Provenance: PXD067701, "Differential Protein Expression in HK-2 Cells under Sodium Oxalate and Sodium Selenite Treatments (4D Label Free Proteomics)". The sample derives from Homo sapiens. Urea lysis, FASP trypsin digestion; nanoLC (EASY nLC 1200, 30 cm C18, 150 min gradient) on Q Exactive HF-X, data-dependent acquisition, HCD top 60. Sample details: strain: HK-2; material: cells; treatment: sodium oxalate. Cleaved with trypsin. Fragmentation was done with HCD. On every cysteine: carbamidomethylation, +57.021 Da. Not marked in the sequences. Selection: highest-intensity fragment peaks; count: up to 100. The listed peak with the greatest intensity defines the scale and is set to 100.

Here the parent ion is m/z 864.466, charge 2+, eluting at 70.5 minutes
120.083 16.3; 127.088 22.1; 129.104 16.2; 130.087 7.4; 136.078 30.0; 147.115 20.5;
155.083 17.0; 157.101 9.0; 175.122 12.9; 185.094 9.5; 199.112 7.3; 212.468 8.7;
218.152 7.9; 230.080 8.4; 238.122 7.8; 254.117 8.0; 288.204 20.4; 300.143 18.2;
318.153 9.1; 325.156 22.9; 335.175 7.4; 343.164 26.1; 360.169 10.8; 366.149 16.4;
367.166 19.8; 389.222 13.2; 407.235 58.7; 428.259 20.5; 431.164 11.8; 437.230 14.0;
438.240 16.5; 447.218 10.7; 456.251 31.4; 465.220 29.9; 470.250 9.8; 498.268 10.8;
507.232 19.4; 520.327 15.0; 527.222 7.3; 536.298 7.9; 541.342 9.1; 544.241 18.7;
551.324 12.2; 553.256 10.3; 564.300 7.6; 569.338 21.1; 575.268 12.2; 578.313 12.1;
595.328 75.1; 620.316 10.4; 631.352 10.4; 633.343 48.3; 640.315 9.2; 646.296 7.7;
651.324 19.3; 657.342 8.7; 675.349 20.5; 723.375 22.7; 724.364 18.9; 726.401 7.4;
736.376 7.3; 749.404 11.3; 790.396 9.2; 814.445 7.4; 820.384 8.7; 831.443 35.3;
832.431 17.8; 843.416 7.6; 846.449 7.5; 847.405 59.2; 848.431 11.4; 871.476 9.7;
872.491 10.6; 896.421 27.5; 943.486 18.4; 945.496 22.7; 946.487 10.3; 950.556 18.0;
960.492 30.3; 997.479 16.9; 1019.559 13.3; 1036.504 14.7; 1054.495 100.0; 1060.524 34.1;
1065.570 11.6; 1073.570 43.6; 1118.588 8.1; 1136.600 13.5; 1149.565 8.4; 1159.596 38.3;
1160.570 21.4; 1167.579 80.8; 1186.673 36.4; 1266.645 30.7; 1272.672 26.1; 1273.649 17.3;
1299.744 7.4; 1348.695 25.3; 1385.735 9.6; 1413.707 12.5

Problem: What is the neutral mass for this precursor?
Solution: Using (m/z − 1.00728) × 2, the mass is 1726.917 Da.

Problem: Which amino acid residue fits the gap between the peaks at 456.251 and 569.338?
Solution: The step is 113.087; leucine or isoleucine (L/I) has residue mass 113.084 and matches it.

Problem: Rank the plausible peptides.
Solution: SPSALLVDNPTPFGNAK
Assignment confidence: 0.99

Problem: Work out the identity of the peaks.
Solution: 633.343 (y(6)), 1159.596 (y(11)), 831.443 (y(8)), 1060.524 (y(10)), 456.251 (b(5)), 343.164 (b(4)), 1272.672 (y(12)), 325.156 (b(4)-H2O), 945.496 (y(9)), 569.338 (b(6)), 147.115 (y(1)), 428.259 (a(5)), 438.240 (b(5)-H2O), 120.083 (immonium F), 129.104 (y(1)-H2O), 389.222 (y(4)), 551.324 (b(6)-H2O), 1385.735 (y(13)), 185.094 (b(2)), 541.342 (a(6)), 157.101 (a(2)), 254.117 (b(3)-H2O), 536.298 (y(5)), 218.152 (y(2)), 130.087 (y(1)-NH3)

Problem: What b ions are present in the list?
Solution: b2, b4, b5 and b6.

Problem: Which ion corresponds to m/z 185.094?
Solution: Ion: b(2). m/z: 185.094. Corresponds to the first 2 residues (SP), charge 1+.

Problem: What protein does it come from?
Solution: SH3 domain-binding protein 4 (SH3BP4, Q9P0V3), residues 42 to 58.